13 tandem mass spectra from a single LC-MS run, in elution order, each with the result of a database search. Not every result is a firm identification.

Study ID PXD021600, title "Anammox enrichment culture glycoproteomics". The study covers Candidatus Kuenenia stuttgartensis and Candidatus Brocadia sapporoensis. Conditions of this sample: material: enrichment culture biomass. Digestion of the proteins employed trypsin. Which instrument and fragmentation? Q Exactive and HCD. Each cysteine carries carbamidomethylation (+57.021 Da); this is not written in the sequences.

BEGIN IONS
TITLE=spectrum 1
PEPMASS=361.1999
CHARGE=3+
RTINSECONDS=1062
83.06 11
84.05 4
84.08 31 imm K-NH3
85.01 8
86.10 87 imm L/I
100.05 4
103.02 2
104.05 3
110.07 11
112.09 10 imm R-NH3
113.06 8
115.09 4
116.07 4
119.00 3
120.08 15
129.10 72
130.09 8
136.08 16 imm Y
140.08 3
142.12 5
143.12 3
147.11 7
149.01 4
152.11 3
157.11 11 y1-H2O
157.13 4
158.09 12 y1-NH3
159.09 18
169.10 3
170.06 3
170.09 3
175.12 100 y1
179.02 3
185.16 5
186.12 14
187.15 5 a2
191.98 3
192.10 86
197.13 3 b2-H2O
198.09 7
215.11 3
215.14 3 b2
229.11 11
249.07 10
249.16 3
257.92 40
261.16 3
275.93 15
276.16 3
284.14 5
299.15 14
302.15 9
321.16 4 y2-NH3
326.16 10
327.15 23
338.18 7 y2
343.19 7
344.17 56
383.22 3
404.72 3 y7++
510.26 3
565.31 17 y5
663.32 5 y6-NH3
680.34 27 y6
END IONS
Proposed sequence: LTGKDGGLYR at M+2, probability 0.90

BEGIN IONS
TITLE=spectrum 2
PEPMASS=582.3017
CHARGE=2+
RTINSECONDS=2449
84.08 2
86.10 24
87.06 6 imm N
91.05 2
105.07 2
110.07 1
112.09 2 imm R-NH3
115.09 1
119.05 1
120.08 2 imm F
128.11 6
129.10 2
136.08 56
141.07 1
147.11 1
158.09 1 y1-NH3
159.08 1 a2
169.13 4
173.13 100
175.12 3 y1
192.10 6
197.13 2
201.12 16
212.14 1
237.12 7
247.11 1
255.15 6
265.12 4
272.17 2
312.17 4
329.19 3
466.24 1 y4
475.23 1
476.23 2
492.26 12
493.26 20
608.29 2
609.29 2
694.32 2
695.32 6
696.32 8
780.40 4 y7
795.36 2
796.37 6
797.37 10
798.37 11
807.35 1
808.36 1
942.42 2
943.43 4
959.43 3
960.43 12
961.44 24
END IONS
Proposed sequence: GEPVTNVGSFR at M+1, probability 0.45

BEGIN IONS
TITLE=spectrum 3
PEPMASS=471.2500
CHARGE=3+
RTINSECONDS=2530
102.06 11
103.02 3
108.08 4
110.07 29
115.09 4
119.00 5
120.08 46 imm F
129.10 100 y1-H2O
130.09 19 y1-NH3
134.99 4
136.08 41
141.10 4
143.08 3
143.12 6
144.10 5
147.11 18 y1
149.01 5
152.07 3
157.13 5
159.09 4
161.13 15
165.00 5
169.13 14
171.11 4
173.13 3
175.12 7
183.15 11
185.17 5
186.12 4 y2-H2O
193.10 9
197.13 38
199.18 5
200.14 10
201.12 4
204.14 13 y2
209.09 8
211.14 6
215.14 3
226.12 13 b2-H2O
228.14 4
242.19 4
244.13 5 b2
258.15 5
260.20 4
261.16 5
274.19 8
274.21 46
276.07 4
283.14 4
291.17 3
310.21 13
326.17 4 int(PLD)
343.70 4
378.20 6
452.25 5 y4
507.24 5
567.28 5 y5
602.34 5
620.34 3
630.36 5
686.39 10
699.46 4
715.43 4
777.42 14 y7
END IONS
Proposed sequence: DKFDKPLDTFGK at M+1, probability 0.99

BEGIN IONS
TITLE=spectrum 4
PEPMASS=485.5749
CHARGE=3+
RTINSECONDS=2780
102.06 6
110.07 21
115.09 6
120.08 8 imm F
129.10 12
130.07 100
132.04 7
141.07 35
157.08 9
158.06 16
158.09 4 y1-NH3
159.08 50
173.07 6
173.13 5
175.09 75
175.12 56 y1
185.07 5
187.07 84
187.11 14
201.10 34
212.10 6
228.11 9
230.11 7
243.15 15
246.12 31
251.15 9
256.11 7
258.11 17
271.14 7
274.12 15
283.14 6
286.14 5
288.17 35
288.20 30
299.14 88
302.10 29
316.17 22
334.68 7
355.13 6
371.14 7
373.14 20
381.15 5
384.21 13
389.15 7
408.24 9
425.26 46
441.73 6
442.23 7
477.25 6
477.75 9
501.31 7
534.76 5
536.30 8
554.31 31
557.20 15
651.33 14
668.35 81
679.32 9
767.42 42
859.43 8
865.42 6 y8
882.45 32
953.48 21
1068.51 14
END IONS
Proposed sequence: KGICGADANTFAAR at M+3, probability 0.20; else KGICGADAN[Deamidated]TFAAR at M+2, probability 0.15
Deamidation and a 13C precursor both add about 1 Da.

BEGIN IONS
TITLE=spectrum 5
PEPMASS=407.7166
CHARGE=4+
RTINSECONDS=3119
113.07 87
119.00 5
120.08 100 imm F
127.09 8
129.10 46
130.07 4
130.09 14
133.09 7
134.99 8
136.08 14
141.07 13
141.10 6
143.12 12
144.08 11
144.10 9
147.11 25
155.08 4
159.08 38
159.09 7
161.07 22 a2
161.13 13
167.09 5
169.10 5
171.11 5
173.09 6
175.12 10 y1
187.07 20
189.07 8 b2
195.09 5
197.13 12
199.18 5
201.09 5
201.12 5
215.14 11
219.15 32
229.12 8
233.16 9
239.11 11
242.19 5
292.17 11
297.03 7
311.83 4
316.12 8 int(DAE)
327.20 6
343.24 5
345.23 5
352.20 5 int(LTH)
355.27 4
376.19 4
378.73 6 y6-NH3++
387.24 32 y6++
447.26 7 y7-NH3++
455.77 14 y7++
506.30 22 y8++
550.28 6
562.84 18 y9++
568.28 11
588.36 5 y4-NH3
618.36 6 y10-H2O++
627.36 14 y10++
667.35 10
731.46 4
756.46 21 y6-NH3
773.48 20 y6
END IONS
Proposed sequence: GMDAELTHPAIFR[Methyl]R, probability 0.85

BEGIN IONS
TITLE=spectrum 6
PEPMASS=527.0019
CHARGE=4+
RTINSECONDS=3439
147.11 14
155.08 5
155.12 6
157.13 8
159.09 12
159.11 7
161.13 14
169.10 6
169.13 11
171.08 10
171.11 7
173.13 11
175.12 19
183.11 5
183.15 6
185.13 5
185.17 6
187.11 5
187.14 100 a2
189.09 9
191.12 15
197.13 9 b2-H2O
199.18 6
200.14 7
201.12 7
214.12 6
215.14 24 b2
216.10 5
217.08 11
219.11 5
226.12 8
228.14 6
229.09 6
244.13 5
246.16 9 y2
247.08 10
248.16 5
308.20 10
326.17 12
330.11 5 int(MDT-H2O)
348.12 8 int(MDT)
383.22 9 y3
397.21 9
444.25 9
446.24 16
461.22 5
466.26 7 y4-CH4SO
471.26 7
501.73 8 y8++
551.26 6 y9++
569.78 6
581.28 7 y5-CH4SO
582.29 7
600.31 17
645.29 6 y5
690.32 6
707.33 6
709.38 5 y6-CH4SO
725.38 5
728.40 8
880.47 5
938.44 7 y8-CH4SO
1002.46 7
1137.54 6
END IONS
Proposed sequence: TLMDTINNTVNDKDM[Oxidation]HGR[Methyl], probability 0.25

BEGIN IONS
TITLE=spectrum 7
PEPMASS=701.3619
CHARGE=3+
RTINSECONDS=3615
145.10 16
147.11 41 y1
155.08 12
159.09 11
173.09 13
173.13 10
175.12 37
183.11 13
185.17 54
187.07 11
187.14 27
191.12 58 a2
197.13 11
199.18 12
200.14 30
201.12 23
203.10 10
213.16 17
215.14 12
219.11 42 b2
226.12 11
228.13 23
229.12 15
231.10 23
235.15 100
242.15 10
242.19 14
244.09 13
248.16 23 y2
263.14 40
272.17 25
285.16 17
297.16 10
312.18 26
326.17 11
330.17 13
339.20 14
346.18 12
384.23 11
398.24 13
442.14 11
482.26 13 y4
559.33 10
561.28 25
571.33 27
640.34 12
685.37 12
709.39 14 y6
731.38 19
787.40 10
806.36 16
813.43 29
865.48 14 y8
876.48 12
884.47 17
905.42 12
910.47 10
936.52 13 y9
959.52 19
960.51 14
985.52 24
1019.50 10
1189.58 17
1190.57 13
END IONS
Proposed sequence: FAADKLKEM[Oxidation]DAGVNLSFTK at M+1, probability 0.85

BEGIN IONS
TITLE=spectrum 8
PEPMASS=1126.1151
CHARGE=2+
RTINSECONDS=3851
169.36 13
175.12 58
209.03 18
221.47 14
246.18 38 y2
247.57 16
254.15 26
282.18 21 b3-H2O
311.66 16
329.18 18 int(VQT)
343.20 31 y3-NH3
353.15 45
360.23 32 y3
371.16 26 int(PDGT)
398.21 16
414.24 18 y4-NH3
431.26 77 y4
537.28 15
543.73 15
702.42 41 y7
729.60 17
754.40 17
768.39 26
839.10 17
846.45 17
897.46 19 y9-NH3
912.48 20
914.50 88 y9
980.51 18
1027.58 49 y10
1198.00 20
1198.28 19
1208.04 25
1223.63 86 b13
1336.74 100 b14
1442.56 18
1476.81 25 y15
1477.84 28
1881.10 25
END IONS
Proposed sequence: ISVQTGTSHGGVVLPDGTIANVK at M+1, probability 0.90

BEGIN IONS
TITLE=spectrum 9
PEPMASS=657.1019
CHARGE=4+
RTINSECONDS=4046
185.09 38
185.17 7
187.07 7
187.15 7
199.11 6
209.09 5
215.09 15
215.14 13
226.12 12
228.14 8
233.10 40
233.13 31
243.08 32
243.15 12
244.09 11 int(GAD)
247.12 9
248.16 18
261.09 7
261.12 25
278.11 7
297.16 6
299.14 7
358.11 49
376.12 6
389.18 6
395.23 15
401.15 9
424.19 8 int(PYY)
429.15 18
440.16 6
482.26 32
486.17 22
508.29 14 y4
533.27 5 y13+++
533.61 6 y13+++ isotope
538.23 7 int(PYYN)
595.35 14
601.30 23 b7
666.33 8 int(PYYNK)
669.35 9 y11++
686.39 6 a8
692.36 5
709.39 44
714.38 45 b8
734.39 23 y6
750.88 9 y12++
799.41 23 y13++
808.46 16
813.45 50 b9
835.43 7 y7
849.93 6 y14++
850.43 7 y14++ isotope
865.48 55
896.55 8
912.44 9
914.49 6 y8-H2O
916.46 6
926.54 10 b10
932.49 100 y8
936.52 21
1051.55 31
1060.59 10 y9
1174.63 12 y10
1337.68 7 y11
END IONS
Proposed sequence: KTGADGALVITPYYNKPTPEGLYR at M+1, probability 0.99

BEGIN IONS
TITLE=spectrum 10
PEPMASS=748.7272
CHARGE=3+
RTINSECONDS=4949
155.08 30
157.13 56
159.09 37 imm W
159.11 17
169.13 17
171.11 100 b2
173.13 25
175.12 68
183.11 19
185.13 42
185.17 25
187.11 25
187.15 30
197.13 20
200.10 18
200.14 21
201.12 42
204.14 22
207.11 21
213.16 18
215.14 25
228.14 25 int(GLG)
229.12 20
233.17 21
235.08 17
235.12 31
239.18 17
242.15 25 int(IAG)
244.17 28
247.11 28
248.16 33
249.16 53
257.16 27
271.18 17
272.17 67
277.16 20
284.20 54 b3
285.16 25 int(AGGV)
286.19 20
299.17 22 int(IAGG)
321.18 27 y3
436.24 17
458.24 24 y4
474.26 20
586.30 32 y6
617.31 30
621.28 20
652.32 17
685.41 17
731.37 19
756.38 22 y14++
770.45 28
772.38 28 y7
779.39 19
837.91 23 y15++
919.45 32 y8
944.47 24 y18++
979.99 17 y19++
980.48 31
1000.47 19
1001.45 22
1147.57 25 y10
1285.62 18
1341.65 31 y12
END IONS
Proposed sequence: AVIAGGVYGLGHDIFWGAHSSK at M+2, probability 0.99

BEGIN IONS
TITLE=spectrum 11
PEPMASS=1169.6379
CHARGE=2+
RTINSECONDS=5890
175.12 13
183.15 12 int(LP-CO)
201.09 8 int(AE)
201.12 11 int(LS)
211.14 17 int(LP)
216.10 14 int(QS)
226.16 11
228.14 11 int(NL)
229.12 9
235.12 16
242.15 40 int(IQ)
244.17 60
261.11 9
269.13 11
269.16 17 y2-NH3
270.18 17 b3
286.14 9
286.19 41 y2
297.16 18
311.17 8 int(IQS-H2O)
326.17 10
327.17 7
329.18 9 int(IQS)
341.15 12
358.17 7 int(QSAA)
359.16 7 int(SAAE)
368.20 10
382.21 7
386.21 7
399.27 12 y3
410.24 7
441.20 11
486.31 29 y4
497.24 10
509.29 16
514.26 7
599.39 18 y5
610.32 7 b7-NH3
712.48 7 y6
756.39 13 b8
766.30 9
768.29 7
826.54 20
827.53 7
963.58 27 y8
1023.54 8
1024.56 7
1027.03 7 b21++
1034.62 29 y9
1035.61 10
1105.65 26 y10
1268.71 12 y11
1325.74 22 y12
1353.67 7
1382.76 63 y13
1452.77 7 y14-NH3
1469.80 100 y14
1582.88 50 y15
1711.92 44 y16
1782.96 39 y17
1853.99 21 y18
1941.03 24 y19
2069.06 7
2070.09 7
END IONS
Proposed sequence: GVIQSAAELSGGYAAHNLLSLPR[Methyl], probability 0.60

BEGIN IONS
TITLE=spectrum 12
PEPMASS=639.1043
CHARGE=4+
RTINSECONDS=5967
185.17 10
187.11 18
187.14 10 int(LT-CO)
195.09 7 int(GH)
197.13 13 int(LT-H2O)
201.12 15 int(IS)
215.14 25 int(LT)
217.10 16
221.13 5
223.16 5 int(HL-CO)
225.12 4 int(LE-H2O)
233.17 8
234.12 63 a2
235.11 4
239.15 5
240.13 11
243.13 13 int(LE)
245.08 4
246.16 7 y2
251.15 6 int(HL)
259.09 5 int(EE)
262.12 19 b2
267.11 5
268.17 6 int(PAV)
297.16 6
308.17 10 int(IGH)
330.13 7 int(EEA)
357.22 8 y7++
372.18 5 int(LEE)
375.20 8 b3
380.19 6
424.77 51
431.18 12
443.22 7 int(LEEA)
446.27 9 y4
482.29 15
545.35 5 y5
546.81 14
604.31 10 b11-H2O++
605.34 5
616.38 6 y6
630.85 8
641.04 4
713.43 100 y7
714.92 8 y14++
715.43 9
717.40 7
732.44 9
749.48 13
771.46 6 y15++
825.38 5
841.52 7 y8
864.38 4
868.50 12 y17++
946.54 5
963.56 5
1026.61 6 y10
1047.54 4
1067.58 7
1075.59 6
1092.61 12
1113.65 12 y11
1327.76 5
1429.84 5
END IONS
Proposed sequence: NFLEEAIGHLTTISGQKPAVTVAR at M+1, probability 0.99

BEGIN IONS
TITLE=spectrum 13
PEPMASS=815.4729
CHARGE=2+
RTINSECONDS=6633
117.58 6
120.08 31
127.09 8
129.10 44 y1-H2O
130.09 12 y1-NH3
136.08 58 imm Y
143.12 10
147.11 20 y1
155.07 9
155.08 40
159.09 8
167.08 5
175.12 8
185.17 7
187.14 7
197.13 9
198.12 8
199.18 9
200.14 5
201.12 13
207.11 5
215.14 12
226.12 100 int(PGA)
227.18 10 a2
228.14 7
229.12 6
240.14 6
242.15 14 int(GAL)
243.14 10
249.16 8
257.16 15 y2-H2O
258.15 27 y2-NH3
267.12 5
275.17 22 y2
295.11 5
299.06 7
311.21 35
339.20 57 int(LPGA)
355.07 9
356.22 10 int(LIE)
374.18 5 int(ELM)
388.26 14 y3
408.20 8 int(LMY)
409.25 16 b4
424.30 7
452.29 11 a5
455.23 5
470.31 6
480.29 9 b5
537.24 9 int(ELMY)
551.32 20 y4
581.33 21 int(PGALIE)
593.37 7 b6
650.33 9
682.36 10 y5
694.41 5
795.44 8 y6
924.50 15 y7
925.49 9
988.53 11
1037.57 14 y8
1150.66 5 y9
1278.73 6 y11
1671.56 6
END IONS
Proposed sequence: [Formyl]-LLPGALIELMYIQK, probability 0.85